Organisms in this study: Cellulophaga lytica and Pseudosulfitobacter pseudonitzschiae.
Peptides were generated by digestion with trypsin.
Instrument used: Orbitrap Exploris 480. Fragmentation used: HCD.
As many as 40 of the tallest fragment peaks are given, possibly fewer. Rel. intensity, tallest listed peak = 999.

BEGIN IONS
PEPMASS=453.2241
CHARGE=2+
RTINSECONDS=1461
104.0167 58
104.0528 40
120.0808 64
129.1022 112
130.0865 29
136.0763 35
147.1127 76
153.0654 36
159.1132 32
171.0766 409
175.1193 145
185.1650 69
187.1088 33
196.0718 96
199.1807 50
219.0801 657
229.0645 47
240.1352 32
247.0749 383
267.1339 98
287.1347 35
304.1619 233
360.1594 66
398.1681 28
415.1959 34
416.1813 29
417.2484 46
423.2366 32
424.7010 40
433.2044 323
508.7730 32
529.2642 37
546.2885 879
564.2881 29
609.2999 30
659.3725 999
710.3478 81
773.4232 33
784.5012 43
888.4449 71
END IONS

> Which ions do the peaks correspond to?
659.3725 [y5] | 546.2885 [y4] | 219.0801 [a2] | 247.0749 [b2] | 433.2044 [y3] | 304.1619 [y2] | 175.1193 [y1] | 360.1594 [b3] | 229.0645 [b2-H2O] | 104.0528 [imm. M] | 529.2642 [y4-NH3] | 287.1347 [y2-NH3] | 415.1959 [y3-H2O] | 416.1813 [y3-NH3]

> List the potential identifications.
DMLLEER 99%

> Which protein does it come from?
TonB-dependent receptor plug (Celly_2491, F0RI27, Cellulophaga lytica), residues 711 to 717.

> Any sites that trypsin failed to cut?
No missed sites.